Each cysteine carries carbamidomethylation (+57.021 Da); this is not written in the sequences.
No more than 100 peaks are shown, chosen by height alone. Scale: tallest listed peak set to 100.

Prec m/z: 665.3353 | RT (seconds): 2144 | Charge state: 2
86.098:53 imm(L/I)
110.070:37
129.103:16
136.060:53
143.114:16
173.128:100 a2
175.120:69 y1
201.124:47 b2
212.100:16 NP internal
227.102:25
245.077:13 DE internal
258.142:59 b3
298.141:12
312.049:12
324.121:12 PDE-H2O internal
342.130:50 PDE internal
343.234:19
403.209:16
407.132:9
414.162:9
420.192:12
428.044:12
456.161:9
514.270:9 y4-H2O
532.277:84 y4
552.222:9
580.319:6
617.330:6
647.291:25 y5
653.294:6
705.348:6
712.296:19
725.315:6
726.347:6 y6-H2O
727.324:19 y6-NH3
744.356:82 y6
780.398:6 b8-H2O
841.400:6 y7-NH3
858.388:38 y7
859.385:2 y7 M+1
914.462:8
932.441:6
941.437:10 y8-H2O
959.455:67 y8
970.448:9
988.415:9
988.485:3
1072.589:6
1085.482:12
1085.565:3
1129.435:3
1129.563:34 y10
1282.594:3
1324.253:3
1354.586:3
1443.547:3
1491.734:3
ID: SLGITNPDEIDR
Chance of being right: 0.99
Intensity explained: 67%; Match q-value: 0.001; Neutral mass: 1328.656 Da

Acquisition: Digest: trypsin.